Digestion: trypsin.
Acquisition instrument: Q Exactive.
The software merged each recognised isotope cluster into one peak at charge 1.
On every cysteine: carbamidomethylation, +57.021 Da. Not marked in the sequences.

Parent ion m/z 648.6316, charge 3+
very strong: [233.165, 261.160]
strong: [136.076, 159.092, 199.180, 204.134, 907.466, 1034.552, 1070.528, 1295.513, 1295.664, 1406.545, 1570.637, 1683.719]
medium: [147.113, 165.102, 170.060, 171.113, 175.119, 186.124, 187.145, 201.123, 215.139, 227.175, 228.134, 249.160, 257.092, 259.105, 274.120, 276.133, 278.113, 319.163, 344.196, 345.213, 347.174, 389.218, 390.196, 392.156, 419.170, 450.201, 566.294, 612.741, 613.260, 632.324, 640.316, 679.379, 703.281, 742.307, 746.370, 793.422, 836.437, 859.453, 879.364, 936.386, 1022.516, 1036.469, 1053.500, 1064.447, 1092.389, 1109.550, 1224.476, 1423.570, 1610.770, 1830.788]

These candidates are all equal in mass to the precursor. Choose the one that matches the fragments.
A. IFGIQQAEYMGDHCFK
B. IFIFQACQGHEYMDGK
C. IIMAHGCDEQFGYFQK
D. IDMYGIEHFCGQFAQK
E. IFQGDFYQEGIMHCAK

B
For the b and y ions, the match counts are 4 for A, 17 for B, 3 for C, 2 for D and 5 for E.

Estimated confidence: 99%
Identified fragments: [(147.113, "y1"), (204.134, "y2"), (319.163, "y3"), (450.201, "y4"), (613.260, "y5"), (742.307, "y6"), (879.364, "y7"), (936.386, "y8"), (1064.447, "y9"), (1224.476, "y10"), (612.741, "y10++"), (1295.513, "y11"), (1423.570, "y12"), (1570.637, "y13"), (1683.719, "y14"), (1830.788, "y15"), (261.160, "b2"), (186.124, "y2-H2O"), (1406.545, "y12-NH3"), (703.281, "y12-H2O++"), (233.165, "a2"), (276.133, "internal FQ"), (389.218, "internal IFQ"), (136.076, "Imm-Y")]